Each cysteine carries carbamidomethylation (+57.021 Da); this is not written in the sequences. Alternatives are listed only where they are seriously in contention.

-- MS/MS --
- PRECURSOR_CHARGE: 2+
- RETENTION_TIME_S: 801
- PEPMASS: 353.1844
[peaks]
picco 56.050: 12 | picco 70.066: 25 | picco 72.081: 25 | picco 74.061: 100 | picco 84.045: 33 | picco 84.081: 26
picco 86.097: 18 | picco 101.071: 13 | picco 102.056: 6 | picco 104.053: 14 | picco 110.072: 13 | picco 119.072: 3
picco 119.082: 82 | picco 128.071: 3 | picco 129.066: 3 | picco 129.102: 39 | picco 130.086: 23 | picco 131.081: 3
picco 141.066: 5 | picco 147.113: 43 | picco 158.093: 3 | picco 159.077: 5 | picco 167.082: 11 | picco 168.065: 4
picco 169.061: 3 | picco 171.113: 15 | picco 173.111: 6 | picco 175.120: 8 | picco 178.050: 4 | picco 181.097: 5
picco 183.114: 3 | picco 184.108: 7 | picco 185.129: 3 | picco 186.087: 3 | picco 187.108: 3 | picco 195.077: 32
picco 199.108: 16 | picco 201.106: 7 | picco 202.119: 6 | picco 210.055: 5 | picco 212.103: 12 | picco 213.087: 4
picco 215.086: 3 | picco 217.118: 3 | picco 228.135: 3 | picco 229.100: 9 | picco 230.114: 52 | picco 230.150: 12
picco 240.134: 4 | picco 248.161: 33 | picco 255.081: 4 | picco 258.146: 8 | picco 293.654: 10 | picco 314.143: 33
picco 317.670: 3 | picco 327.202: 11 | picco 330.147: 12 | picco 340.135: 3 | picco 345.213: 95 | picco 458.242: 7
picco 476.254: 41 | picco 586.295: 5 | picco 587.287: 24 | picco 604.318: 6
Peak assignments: y2 +KT 248.16, y3 +P 345.21, y4 +M 476.25, y6 +AG 604.32, b3 +TAG 230.11, b6 2+ +MPK 293.65, y1-H2O 102.06, y2-H2O 230.15, y3-H2O 327.20, y4-H2O 458.24, y6-NH3 587.29, b3-H2O 212.10, a1 74.06, a3 202.12, internal AG-CO 101.07, internal AG 129.07, internal MP-CO 201.11, internal MP 229.10, imm. P 70.07, imm. K-NH3 84.08, imm. M 104.05
Interpretation: TAGMPKT 70%; else TGAMPKT 25%
The peaks leave doubt about the order of one residue pair.
Measured neutral mass: 704.354 Da

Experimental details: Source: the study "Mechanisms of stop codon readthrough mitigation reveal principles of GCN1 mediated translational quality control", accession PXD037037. Species listed for the study: Caenorhabditis elegans and Homo sapiens. Digest: trypsin. The measurements used Q Exactive HF as the mass spectrometer and HCD for fragmentation.